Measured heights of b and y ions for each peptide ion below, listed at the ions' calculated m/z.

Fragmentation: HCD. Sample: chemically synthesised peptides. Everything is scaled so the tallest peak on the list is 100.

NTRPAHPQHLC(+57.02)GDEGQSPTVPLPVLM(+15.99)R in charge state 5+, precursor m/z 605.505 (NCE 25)
175.119 : 2% "y(1)", 216.098 : 1% "b(2)", 316.183 : 41% "y(5)²⁺", 322.154 : 1% "y(2)", 339.178 : 2% "b(6)²⁺", 372.199 : 1% "b(3)", 372.725 : 1% "y(6)²⁺", 421.252 : 51% "y(7)²⁺"
435.238 : 5% "y(3)", 438.216 : 1% "b(11)³⁺", 451.733 : 1% "b(8)²⁺", 470.786 : 7% "y(8)²⁺", 495.565 : 5% "b(13)³⁺", 520.263 : 3% "b(9)²⁺", 534.307 : 4% "y(4)", 538.579 : 6% "b(14)³⁺"
557.587 : 7% "b(15)³⁺", 569.836 : 3% "y(10)²⁺", 576.805 : 3% "b(10)²⁺", 600.273 : 48% "b(16)³⁺", 629.283 : 68% "b(17)³⁺", 631.360 : 100% "y(5)", 656.820 : 3% "b(11)²⁺", 661.634 : 5% "b(18)³⁺"
677.348 : 6% "b(6)", 685.331 : 1% "b(12)²⁺", 695.317 : 20% "b(19)³⁺", 728.340 : 6% "b(20)³⁺", 742.844 : 7% "b(13)²⁺", 744.444 : 5% "y(6)", 760.691 : 2% "b(21)³⁺", 807.366 : 7% "b(14)²⁺"
835.876 : 8% "b(15)²⁺", 841.496 : 76% "y(7)", 899.906 : 32% "b(16)²⁺", 940.565 : 1% "y(8)", 943.422 : 30% "b(17)²⁺", 1042.472 : 4% "b(19)²⁺", 1092.006 : 1% "b(20)²⁺"

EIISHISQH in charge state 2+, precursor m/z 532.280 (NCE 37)
156.077 : 100% "y(1)", 243.134 : 36% "b(2)", 284.135 : 5% "y(2)", 311.159 : 21% "y(5)²⁺", 354.675 : 24% "y(6)²⁺", 356.218 : 3% "b(3)", 371.167 : 47% "y(3)", 411.217 : 9% "y(7)²⁺"
443.250 : 2% "b(4)", 467.759 : 2% "y(8)²⁺", 484.251 : 29% "y(4)", 580.309 : 7% "b(5)", 621.310 : 21% "y(5)", 693.393 : 6% "b(6)", 708.342 : 38% "y(6)", 780.425 : 3% "b(7)"
821.426 : 20% "y(7)", 908.484 : 1% "b(8)"

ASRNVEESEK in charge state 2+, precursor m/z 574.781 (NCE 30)
147.113 : 93% "y(1)", 276.155 : 11% "y(2)", 315.178 : 7% "b(3)", 363.187 : 40% "y(3)", 492.230 : 30% "y(4)", 528.289 : 9% "b(5)", 621.273 : 8% "y(5)", 657.331 : 43% "b(6)"
786.374 : 61% "b(7)", 834.384 : 7% "y(7)", 873.406 : 47% "b(8)", 1002.449 : 100% "b(9)"

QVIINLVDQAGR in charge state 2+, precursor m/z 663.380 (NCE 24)
175.119 : 2% "y(1)", 228.134 : 57% "b(2)", 232.140 : 10% "y(2)", 303.178 : 7% "y(3)", 341.218 : 46% "b(3)", 431.236 : 14% "y(4)", 436.733 : 3% "y(8)²⁺", 454.302 : 13% "b(4)"
493.275 : 10% "y(9)²⁺", 546.263 : 43% "y(5)", 549.817 : 8% "y(10)²⁺", 568.345 : 5% "b(5)", 599.351 : 1% "y(11)²⁺", 645.331 : 66% "y(6)", 681.429 : 7% "b(6)", 758.416 : 35% "y(7)"
780.498 : 3% "b(7)", 872.458 : 100% "y(8)", 895.525 : 2% "b(8)", 985.543 : 71% "y(9)", 1094.620 : 2% "b(10)", 1098.627 : 78% "y(10)", 1197.695 : 2% "y(11)"

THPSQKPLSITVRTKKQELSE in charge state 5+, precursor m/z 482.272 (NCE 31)
148.060 : 40% "y(1)", 235.092 : 12% "y(2)", 239.114 : 100% "b(2)", 336.167 : 2% "b(3)", 340.180 : 1% "b(6)²⁺", 388.706 : 1% "b(7)²⁺", 445.248 : 3% "b(8)²⁺", 488.764 : 3% "b(9)²⁺"
516.295 : 2% "b(14)³⁺", 551.257 : 5% "b(5)", 558.993 : 1% "b(15)³⁺", 577.000 : 4% "y(15)³⁺", 601.691 : 1% "b(16)³⁺", 609.346 : 1% "y(10)²⁺", 659.870 : 3% "y(11)²⁺", 679.352 : 3% "b(6)"
716.412 : 2% "y(12)²⁺", 759.928 : 6% "y(13)²⁺", 816.470 : 2% "y(14)²⁺", 864.996 : 2% "y(15)²⁺"

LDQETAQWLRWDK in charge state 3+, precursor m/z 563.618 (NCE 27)
147.113 : 3% "y(1)", 229.118 : 24% "b(2)", 262.140 : 1% "y(2)", 302.664 : 1% "y(4)²⁺", 357.177 : 5% "b(3)", 359.206 : 1% "y(5)²⁺", 448.219 : 2% "y(3)", 452.245 : 3% "y(6)²⁺"
486.219 : 2% "b(4)", 516.275 : 5% "y(7)²⁺", 551.793 : 9% "y(8)²⁺", 602.317 : 31% "y(9)²⁺", 604.320 : 4% "y(4)", 666.838 : 41% "y(10)²⁺", 714.357 : 1% "b(11)²⁺", 717.404 : 3% "y(5)"
730.868 : 80% "y(11)²⁺", 771.870 : 3% "b(12)²⁺", 788.381 : 100% "y(12)²⁺", 903.484 : 5% "y(6)", 1031.542 : 2% "y(7)", 1203.627 : 1% "y(9)"

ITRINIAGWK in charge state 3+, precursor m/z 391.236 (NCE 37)
147.113 : 83% "y(1)", 215.139 : 4% "b(2)", 299.687 : 3% "b(5)²⁺", 333.192 : 32% "y(2)", 371.240 : 33% "b(3)", 390.214 : 38% "y(3)", 391.748 : 2% "b(7)²⁺", 461.251 : 42% "y(4)"
479.285 : 2% "y(8)²⁺", 484.324 : 10% "b(4)", 529.809 : 15% "y(9)²⁺", 574.335 : 4% "y(5)", 598.367 : 100% "b(5)", 688.378 : 3% "y(6)", 711.451 : 4% "b(6)", 801.462 : 4% "y(7)"
839.510 : 2% "b(8)"